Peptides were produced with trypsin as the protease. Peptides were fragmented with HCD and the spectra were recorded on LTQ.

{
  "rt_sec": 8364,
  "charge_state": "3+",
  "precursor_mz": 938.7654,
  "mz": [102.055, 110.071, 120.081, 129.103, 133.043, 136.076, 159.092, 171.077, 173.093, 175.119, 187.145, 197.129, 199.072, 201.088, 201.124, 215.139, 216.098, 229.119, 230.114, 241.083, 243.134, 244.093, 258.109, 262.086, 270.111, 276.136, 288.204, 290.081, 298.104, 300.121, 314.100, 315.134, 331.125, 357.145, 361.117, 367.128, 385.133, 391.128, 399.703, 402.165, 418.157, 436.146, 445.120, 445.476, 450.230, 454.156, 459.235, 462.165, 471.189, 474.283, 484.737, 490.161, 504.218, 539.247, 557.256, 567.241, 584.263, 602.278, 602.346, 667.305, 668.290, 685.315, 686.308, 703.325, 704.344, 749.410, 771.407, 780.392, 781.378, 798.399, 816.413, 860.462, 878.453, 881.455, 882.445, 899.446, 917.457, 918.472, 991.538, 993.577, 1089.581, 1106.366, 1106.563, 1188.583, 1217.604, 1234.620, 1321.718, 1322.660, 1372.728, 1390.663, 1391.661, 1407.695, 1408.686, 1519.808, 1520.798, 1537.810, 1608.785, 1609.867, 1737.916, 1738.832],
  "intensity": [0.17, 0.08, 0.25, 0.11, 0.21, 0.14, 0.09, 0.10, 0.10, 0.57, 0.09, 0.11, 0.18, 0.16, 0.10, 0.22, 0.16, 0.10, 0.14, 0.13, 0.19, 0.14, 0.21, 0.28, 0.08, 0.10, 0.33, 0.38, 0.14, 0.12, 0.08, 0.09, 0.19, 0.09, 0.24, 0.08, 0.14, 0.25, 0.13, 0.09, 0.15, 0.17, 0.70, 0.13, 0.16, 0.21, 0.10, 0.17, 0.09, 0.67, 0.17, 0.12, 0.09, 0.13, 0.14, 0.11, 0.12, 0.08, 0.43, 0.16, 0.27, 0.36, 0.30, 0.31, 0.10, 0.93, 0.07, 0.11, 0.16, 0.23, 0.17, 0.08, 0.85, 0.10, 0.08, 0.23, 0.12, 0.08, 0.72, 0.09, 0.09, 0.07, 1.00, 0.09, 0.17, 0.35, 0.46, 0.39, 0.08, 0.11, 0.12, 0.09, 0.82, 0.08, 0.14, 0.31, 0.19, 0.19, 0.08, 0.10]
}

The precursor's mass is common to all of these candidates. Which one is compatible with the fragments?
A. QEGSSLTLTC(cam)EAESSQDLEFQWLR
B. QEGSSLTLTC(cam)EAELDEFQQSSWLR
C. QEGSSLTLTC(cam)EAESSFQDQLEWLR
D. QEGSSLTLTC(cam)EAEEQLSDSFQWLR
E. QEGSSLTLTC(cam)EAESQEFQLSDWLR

Answer: A, QEGSSLTLTC(cam)EAESSQDLEFQWLR. Count the b and y ions that match: 18 for A, 12 for B, 13 for C, 14 for D and 12 for E.

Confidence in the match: 99%
Labelled peaks: y1+ = 175.12; y2+ = 288.20; y3+ = 474.28; y4+ = 602.35; y5+ = 749.41; y6+ = 878.45; y7+ = 991.54; y8+ = 1106.56; y9+ = 1234.62; y11+ = 1408.69; y13+ = 1608.79; b2+ = 258.11; b3+ = 315.13; b4+ = 402.17; b6+ = 602.28; b7+ = 703.33; b8+ = 816.41; b9+ = 917.46; y9-NH3+ = 1217.60; y11-H2O+ = 1390.66; y11-NH3+ = 1391.66; b2-NH3+ = 241.08; b3-NH3+ = 298.10; b4-NH3+ = 385.13; b5-H2O+ = 471.19; b6-H2O+ = 584.26; b7-H2O+ = 685.32; b7-NH3+ = 686.31; b8-H2O+ = 798.40; b9-H2O+ = 899.45; a2+ = 230.11; int EA-CO = 173.09; int LT-CO = 187.15; int LT-H2O = 197.13; int EA = 201.09; int SL = 201.12; int LT = 215.14; int SQ = 216.10; int DL = 229.12; int LE = 243.13; int QD = 244.09; int TC(cam) = 262.09; int FQ = 276.14; int C(cam)E = 290.08; int SQD = 331.13; int C(cam)EA = 361.12; int TC(cam)E = 391.13; int SSQD = 418.16; int TC(cam)EA = 462.17; int C(cam)EAE = 490.16; immonium E = 102.06; immonium F = 120.08; immonium C(cam) = 133.04; immonium W = 159.09